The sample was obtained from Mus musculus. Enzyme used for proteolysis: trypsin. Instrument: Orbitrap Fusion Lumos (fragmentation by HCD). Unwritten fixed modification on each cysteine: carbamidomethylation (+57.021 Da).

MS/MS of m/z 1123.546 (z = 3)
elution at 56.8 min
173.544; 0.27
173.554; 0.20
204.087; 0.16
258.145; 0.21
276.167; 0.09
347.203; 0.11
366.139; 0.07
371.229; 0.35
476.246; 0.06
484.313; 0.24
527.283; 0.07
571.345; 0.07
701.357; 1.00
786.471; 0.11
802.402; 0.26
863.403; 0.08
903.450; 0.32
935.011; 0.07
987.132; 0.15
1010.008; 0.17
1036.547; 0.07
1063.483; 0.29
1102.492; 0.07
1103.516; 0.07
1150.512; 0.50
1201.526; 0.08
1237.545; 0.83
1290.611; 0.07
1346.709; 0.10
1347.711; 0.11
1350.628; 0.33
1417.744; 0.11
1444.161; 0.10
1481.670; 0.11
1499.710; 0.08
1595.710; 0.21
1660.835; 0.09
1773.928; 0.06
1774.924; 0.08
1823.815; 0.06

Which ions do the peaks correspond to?
276.167 y2, 347.203 y3, 476.246 y4, 701.357 y6, 802.402 y7, 903.450 y8, 1063.483 y9, 1150.512 y10, 1237.545 y11, 1350.628 y12, 1481.670 y13, 1595.710 y14, 1823.815 y16, 1499.710 y28++, 258.145 b3, 371.229 b4, 484.313 b5, 571.345 b6, 786.471 b8, 1346.709 b13, 1417.744 b14, 1660.835 b17, 1773.928 b18, 1010.008 b20++, 1347.711 b13 isotope, 1774.924 b18 isotope

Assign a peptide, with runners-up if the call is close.
* SAVLISSKPGCFVAGADINMLSSCTTPQEATR (prob. 0.99)

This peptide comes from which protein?
Trifunctional enzyme subunit alpha, mitochondrial (Hadha, Q8BMS1), residues 87 to 118.

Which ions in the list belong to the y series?
y2, y3, y4, y6, y7, y8, y9, y10, y11, y12, y13, y14, y16 and y28.